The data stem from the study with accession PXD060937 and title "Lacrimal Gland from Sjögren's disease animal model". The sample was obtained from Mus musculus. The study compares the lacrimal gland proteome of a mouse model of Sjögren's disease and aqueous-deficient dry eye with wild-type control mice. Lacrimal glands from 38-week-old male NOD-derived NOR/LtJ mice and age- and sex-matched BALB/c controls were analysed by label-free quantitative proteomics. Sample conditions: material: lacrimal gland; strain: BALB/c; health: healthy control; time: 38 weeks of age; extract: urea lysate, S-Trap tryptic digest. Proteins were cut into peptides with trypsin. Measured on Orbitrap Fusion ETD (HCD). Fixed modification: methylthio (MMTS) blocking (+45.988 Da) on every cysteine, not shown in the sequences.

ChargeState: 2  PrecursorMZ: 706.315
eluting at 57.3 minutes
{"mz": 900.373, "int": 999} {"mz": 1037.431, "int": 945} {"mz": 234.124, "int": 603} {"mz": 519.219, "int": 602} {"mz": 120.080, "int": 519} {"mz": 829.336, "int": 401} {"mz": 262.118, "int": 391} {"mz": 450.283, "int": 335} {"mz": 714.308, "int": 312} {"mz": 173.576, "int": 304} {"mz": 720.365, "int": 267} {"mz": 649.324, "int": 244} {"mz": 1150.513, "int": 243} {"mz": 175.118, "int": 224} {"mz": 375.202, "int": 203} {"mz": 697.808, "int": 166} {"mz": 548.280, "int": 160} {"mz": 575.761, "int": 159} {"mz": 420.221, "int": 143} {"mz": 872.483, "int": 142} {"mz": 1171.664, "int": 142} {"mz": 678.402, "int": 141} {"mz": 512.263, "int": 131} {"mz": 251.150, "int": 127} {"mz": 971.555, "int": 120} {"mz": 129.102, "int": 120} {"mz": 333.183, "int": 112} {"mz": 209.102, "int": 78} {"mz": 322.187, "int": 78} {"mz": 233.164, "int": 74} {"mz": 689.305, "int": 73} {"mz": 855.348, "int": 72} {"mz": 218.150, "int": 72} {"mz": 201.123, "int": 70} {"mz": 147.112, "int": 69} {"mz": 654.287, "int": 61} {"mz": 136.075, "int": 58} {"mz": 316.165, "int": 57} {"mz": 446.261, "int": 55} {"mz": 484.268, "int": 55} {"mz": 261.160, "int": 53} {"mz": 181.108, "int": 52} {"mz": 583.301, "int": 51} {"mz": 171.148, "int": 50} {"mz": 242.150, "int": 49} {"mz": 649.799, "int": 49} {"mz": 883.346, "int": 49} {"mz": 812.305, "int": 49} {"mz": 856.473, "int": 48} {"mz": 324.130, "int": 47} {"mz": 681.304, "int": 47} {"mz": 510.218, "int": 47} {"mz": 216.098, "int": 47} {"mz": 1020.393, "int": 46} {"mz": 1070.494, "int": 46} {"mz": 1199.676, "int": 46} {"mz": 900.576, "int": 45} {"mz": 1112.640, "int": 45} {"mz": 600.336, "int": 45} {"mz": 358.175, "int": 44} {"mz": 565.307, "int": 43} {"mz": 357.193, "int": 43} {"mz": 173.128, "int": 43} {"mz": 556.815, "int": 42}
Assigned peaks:
y1: 175.118
y2: 322.187
y3: 450.283
y4: 565.307
y5: 714.308
y6: 829.336
y7: 900.373
y8: 1037.431
y8++: 519.219
y9: 1150.513
y9++: 575.761
b2: 262.118
b3: 375.202
b4: 512.263
b5: 583.301
y4-NH3: 548.280
y6-NH3: 812.305
y7-NH3: 883.346
y8-H2O++: 510.218
b3-H2O: 357.193
b3-NH3: 358.175
b6-NH3: 681.304
a2: 234.124
a4: 484.268
p-NH3++: 697.808
HA-CO internal: 181.108
HA internal: 209.102
FL-CO internal: 233.164
LH internal: 251.150
FL internal: 261.160
HAD internal: 324.130
imm F: 120.080
Leading candidate: NFLHADCDKFR (very strong)
Molecular formula: C61H90N18O17S2
Calculated mass: 1410.6173 Da
Cleavages seen: 9 of 10
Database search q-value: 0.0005
Residues the ladder does not order: N1-F2